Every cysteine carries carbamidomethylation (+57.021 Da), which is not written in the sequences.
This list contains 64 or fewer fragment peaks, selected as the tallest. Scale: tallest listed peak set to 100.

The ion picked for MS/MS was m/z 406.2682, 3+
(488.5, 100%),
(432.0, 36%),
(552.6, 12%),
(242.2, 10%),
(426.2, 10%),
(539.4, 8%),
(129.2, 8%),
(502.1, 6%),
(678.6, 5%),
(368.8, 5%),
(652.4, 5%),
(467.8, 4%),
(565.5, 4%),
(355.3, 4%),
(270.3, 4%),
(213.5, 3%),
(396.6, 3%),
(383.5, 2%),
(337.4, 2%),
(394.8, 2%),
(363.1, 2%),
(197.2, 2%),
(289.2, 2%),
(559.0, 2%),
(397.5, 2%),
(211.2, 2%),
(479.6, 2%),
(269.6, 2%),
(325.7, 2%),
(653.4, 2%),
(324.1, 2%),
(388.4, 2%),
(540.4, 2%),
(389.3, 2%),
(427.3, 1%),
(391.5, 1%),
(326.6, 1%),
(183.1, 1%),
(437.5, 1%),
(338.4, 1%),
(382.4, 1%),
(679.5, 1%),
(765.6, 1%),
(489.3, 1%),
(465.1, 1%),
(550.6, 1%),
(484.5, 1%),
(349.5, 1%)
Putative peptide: LKLPIIIHNR
Est. probability: 0.99
PTMs: none
Elemental formula: C57H101N17O12
Mass error: +1.0 ppm
Intensity explained: 77%
Backbone bonds with an ion: 8 of 9
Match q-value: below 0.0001
Source protein: TatD related DNase (NWMN_0454, A0A0H3KEI4)
Protein's organism: Staphylococcus aureus
Residues the ladder does not order: N9-R10
What each peak is: b2 = 242.2, y4²⁺ = 270.3, y2 = 289.2, b3-H2O = 337.4, b3 = 355.3, y6²⁺ = 383.5, b7²⁺ = 396.6, y3 = 426.2, y3 13C = 427.3, y7²⁺ = 432.0, y8²⁺ = 488.5, y4 = 539.4, y4 13C = 540.4, y9²⁺ = 552.6, b5 = 565.5, y5 = 652.4, y5 13C = 653.4, b6 = 678.6, b6 13C = 679.5

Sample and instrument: The sample derives from Staphylococcus aureus subsp. aureus str. Newman. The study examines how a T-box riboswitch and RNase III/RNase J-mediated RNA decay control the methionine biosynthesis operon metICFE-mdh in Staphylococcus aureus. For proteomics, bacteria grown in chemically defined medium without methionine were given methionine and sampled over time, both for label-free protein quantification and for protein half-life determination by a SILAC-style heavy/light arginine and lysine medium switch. The sample: strain: Newman; material: cells; medium: chemically defined medium without methionine; treatment: methionine addition after methionine deprivation; dose: 10 mM methionine; time: 60 min after methionine addition; method: Orbitrap Elite, label-free. Proteolysis: trypsin. Precursors were fragmented using CID. MS2 resolution: low (0.5 m/z tolerance).